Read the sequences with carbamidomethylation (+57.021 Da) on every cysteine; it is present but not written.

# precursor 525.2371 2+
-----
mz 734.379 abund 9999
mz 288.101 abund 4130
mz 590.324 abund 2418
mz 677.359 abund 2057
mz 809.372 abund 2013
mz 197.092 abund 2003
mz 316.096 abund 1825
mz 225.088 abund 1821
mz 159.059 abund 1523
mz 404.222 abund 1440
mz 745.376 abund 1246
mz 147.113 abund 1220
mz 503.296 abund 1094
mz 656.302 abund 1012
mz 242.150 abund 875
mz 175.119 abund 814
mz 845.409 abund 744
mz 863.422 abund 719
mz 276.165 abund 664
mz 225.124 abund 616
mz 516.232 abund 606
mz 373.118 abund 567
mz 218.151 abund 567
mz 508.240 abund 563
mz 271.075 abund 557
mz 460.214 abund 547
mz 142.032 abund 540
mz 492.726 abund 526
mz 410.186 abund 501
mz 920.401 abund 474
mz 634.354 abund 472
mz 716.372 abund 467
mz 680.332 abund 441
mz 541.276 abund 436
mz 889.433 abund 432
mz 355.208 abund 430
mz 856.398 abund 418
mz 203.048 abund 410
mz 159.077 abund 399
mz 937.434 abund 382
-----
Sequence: (+26)-CEGSSVQTR
Estimated confidence: probable, 90%
Other contenders: none
PTMs: an acetaldehyde adduct on the N-terminus
Error: -1.1 ppm
Cleavages seen: 8 of 8
From protein: Thrombospondin-1 (Thbs1, P35441)
Precursor neutral mass: 1048.460 Da
Order taken from the database: none
Annotated peaks:
159.06	a1
175.12	y1
276.17	y2
288.10	a2
316.10	b2
373.12	b3
404.22	y3
503.30	y4
516.23	precursor-H2O++
590.32	y5
677.36	y6
716.37	y7-H2O
734.38	y7
845.41	y8-H2O
863.42	y8

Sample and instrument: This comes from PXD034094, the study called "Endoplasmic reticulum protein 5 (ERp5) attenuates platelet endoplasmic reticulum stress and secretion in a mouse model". Sample organism: Mus musculus. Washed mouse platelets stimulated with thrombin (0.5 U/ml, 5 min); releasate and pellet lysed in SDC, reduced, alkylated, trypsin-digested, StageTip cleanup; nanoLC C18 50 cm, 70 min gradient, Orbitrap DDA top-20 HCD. Sample details: genotype: wild type; material: platelet releasate; treatment: thrombin 0.5 U/ml; time: 5 min; sex: male. The protein sample was treated with trypsin for digestion. The instrument in this experiment was Q Exactive HF; ions were fragmented by HCD.